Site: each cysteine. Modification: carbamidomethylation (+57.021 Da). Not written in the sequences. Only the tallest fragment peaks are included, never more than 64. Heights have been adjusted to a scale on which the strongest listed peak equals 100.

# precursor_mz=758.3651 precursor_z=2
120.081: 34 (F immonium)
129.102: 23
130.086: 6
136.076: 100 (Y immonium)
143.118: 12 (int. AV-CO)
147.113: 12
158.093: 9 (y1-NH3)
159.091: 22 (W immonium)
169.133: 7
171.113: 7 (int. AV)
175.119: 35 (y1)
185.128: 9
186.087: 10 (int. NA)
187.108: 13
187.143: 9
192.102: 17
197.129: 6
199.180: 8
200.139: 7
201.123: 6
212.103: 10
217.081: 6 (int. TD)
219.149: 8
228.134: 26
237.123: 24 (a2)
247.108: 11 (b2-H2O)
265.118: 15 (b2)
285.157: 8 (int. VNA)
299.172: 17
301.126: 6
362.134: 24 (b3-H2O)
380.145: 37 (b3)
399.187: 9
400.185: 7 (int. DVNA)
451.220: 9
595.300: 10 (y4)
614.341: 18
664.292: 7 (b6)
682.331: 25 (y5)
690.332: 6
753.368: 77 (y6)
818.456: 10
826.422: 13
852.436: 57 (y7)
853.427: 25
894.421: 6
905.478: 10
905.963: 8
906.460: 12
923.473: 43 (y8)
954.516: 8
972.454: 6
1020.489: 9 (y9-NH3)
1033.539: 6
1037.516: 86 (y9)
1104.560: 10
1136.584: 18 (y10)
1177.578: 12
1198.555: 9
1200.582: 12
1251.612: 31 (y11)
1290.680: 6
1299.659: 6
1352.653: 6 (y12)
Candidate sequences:
#1 YTDVNAVASSFWR [0.99]
Calculated mass: 1514.7154 Da | Intensity explained: 65% | Order not fixed by the main ion series: S10-W12

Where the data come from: Cleavage enzyme: trypsin. The mass spectrometer used was Q Exactive HF, with HCD as the fragmentation method.